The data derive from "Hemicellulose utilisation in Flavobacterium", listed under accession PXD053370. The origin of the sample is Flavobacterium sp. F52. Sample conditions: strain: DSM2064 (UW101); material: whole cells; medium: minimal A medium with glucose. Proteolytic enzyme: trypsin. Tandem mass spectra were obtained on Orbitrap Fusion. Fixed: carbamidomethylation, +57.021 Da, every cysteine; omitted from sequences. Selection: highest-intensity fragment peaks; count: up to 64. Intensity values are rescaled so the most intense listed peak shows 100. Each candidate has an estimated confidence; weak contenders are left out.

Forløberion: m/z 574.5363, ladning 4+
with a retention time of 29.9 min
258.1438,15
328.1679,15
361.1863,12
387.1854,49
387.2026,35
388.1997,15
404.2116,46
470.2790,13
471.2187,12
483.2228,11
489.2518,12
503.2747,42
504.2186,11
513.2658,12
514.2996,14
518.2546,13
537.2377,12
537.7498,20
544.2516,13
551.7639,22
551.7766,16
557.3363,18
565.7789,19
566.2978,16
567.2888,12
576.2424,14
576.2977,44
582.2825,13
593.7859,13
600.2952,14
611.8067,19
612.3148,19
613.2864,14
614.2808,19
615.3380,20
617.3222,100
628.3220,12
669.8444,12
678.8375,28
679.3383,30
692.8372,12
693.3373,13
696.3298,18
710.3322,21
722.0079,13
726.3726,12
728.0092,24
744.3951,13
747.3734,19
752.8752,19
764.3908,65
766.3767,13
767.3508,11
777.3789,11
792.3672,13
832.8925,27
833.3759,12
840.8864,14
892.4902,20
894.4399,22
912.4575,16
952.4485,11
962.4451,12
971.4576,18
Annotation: 404.21 -> y3 +QEK | 503.27 -> y4 +V | 617.32 -> y5 +N | 764.39 -> y6 +F | 840.89 -> y13++ | 728.01 -> y18+++ | 514.30 -> b5 | 615.34 -> b6 +T | 744.40 -> b7 +E | 692.84 -> b12++ | 766.38 -> b13++ +F | 258.14 -> y2-H2O | 387.19 -> y3-NH3 | 600.30 -> y5-NH3 | 747.37 -> y6-NH3 | 894.44 -> y7-NH3 | 726.37 -> b7-H2O | 361.19 -> internal-FNV | 471.22 -> internal-NVQE | 693.34 -> b12++ isotope
Candidate: INKGTTEFDKSYFFNVQEK - 0.99
Molecular formula: C105H155N25O33 | Theoretical neutral mass: 2294.1219 Da | Matched intensity: 42% | Order not shown by the fragments: N2-T5, F8-Y12, Q17-K19